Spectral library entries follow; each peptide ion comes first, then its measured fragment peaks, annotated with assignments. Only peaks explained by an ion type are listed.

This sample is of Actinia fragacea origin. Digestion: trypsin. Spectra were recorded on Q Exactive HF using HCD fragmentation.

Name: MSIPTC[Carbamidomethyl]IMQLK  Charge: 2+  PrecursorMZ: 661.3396
101.072 Th, 6 (imm. Q)
104.053 Th, 13 (imm. M)
129.103 Th, 25 (y1-H2O)
130.087 Th, 9 (y1-NH3)
147.113 Th, 18 (y1)
171.113 Th, 15 (internal PT-CO)
173.129 Th, 13 (internal SI-CO)
183.113 Th, 7 (internal SI-H2O)
191.085 Th, 12 (a2)
199.108 Th, 10 (internal PT)
201.070 Th, 23 (b2-H2O)
201.124 Th, 21 (internal SI)
219.080 Th, 34 (b2)
260.197 Th, 8 (y2)
298.177 Th, 6 (internal SIP)
314.153 Th, 28 (b3-H2O)
341.128 Th, 6 (internal PTC[Carbamidomethyl]-H2O)
359.139 Th, 10 (internal PTC[Carbamidomethyl])
388.256 Th, 6 (y3)
472.224 Th, 14 (internal IPTC[Carbamidomethyl])
495.759 Th, 52 (y8++)
519.296 Th, 14 (y4)
603.265 Th, 7 (internal PTC[Carbamidomethyl]IM)
632.384 Th, 9 (y5)
731.319 Th, 16 (internal PTC[Carbamidomethyl]IMQ)
792.407 Th, 19 (y6)
893.458 Th, 24 (y7)
990.510 Th, 100 (y8)
How sure: almost certain

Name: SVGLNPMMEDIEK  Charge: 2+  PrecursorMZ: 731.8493
102.056 Th, 4 (imm. E)
104.053 Th, 4 (imm. M)
129.102 Th, 10 (y1-H2O)
130.087 Th, 4 (y1-NH3)
143.118 Th, 20 (internal GL-CO)
147.113 Th, 9 (y1)
159.113 Th, 64 (a2)
171.113 Th, 16 (internal GL)
187.108 Th, 36 (b2)
201.106 Th, 4 (internal PM-CO)
228.134 Th, 6 (internal LN)
229.101 Th, 5 (internal PM)
244.129 Th, 56 (b3)
258.145 Th, 6 (y2-H2O)
276.155 Th, 5 (y2)
285.156 Th, 15 (internal GLN)
329.218 Th, 16 (a4)
357.213 Th, 9 (b4)
389.239 Th, 6 (y3)
496.725 Th, 16 (y8++)
504.266 Th, 11 (y4)
604.210 Th, 18 (internal PMMED)
633.308 Th, 11 (y5)
717.295 Th, 8 (internal PMMEDI)
764.348 Th, 18 (y6)
895.391 Th, 12 (y7)
974.429 Th, 4 (y8-H2O)
992.441 Th, 100 (y8)
1106.484 Th, 30 (y9)
1276.592 Th, 20 (y11)
How sure: almost certain

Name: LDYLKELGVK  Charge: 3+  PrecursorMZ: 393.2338
101.108 Th, 7 (imm. K)
129.103 Th, 97 (y1-H2O)
130.087 Th, 45 (y1-NH3)
136.076 Th, 100 (imm. Y)
147.113 Th, 69 (y1)
201.124 Th, 31 (a2)
229.119 Th, 21 (b2)
242.187 Th, 8 (internal LK)
246.182 Th, 12 (y2)
251.103 Th, 92 (internal DY-CO)
258.147 Th, 4 (internal KE)
279.098 Th, 45 (internal DY)
300.154 Th, 6 (internal ELG)
303.202 Th, 25 (y3)
337.216 Th, 9 (y6++)
371.228 Th, 13 (internal LKE)
399.224 Th, 7 (internal ELGV)
416.288 Th, 27 (y4)
428.249 Th, 6 (internal KELG)
475.290 Th, 34 (y8++)
523.799 Th, 6 (y9-H2O++)
527.320 Th, 30 (y5-H2O)
532.802 Th, 49 (y9++)
545.330 Th, 41 (y5)
673.425 Th, 77 (y6)
786.508 Th, 49 (y7)
How sure: almost certain

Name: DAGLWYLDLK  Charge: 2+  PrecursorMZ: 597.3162
129.102 Th, 16 (y1-H2O)
130.087 Th, 9 (y1-NH3)
136.076 Th, 16 (imm. Y)
143.118 Th, 23 (internal GL-CO)
147.113 Th, 21 (y1)
159.077 Th, 66 (a2)
159.092 Th, 33 (imm. W)
171.113 Th, 4 (internal GL)
187.072 Th, 59 (b2)
201.124 Th, 9 (internal LD-CO)
226.083 Th, 6 (b3-H2O)
229.119 Th, 5 (internal LD)
244.093 Th, 100 (b3)
260.197 Th, 37 (y2)
277.155 Th, 4 (internal YL)
300.170 Th, 4 (internal LW)
322.155 Th, 12 (internal WY-CO)
329.182 Th, 13 (a4)
350.150 Th, 13 (internal WY)
357.176 Th, 9 (b4)
375.224 Th, 25 (y3)
392.181 Th, 17 (internal YLD)
410.715 Th, 7 (y6-NH3++)
463.233 Th, 5 (internal LWY)
488.308 Th, 20 (y4)
543.254 Th, 4 (b5)
578.262 Th, 18 (internal WYLD)
651.371 Th, 44 (y5)
837.449 Th, 71 (y6)
1007.557 Th, 21 (y8)
How sure: almost certain

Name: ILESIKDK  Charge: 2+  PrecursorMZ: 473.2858
102.056 Th, 7 (imm. E)
129.103 Th, 65 (y1-H2O)
130.087 Th, 12 (y1-NH3)
147.113 Th, 20 (y1)
173.129 Th, 5 (internal SI-CO)
183.113 Th, 6 (internal SI-H2O)
189.087 Th, 3 (internal ES-CO)
199.072 Th, 3 (internal ES-H2O)
199.181 Th, 100 (a2)
201.124 Th, 11 (internal SI)
215.139 Th, 8 (internal LE-CO)
217.083 Th, 5 (internal ES)
227.176 Th, 35 (b2)
242.187 Th, 6 (internal IK)
243.134 Th, 8 (internal LE)
244.129 Th, 5 (y2-H2O)
262.140 Th, 14 (y2)
312.156 Th, 9 (internal LES-H2O)
330.166 Th, 11 (internal LES)
351.197 Th, 5 (y6-H2O++)
372.224 Th, 7 (y3-H2O)
390.235 Th, 24 (y3)
416.743 Th, 11 (y7++)
425.240 Th, 4 (b4-H2O)
444.248 Th, 5 (internal SIKD)
503.320 Th, 8 (y4)
590.352 Th, 39 (y5)
701.384 Th, 23 (y6-H2O)
719.395 Th, 97 (y6)
814.467 Th, 4 (y7-H2O)
832.479 Th, 55 (y7)
How sure: almost certain

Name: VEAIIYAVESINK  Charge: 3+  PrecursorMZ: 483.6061
102.055 Th, 18 (imm. E)
129.103 Th, 43 (y1-H2O)
130.086 Th, 15 (y1-NH3)
136.076 Th, 100 (imm. Y)
143.118 Th, 19 (internal AV-CO)
147.113 Th, 21 (y1)
157.134 Th, 8 (internal AI-CO)
171.113 Th, 18 (internal AV)
185.129 Th, 7 (internal AI)
201.123 Th, 68 (a2)
229.118 Th, 36 (b2)
235.107 Th, 7 (internal YA)
244.129 Th, 16 (y2-NH3)
261.156 Th, 29 (y2)
298.140 Th, 7 (internal VES-H2O)
300.156 Th, 34 (b3)
316.150 Th, 11 (internal VES)
385.244 Th, 9 (a4)
413.240 Th, 32 (b4)
461.271 Th, 21 (y4)
463.215 Th, 9 (internal YAVE)
526.323 Th, 8 (b5)
590.314 Th, 42 (y5)
689.382 Th, 21 (b6)
How sure: almost certain